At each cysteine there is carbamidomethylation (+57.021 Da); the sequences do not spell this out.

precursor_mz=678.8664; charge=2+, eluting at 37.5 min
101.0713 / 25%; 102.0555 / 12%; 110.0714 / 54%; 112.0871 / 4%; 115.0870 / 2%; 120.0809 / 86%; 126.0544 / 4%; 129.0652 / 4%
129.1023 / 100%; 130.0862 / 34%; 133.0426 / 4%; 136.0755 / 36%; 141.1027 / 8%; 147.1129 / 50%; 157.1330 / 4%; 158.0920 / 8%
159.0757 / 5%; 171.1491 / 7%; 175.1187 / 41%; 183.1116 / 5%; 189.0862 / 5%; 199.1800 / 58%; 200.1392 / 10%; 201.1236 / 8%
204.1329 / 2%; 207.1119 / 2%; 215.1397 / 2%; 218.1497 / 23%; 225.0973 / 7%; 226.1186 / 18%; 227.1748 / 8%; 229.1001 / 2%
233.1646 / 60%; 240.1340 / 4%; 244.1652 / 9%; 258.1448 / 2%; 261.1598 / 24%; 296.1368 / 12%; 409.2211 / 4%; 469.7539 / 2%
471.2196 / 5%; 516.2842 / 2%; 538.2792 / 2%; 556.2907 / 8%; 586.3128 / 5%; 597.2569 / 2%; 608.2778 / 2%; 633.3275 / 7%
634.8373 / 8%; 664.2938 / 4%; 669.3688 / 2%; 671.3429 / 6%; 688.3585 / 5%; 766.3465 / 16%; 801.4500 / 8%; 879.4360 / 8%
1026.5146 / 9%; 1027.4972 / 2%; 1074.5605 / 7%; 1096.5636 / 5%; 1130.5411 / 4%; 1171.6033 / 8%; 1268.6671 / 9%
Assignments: 147.1129: y1 +K, 218.1497: y2 +A, 688.3585: y6, 801.4500: y7 +I, 469.7539: y8++ +H, 1096.5636: y10 +AS, 261.1598: b2 +FI, 556.2907: b5 +ASH, 669.3688: b6 +I, 1026.5146: b9 +QND, 129.1023: y1-H2O, 130.0862: y1-NH3, 200.1392: y2-H2O, 201.1236: y2-NH3, 671.3429: y6-NH3, 538.2792: b5-H2O, 233.1646: a2, 159.0757: int(AS), 225.0973: int(SH), 296.1368: int(ASH), 409.2211: int(IASH), 471.2196: int(IQND), 101.0713: imm. Q, 110.0714: imm. H, 120.0809: imm. F
Peptide matches:
  FIASHIQNDIAK (99%)
PTMs: none; Formula: C61H97N17O18; Matched intensity: 62%; Cleavages seen: 7 of 11; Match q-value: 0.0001; Precursor neutral mass: 1355.718 Da

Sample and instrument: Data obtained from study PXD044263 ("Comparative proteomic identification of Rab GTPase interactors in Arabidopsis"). The sample under study is from Arabidopsis thaliana. Experimental condition: strain: Col-0; material: roots; treatment: naphthyl acetic acid; dose: 5 µM; time: 3 days after treatment (17 days growth); medium: 0.3x Murashige and Skoog, 1% sucrose, liquid; extract: anti-GFP co-immunoprecipitation of crosslinked microsomes. Protease: trypsin. Acquired on Q Exactive.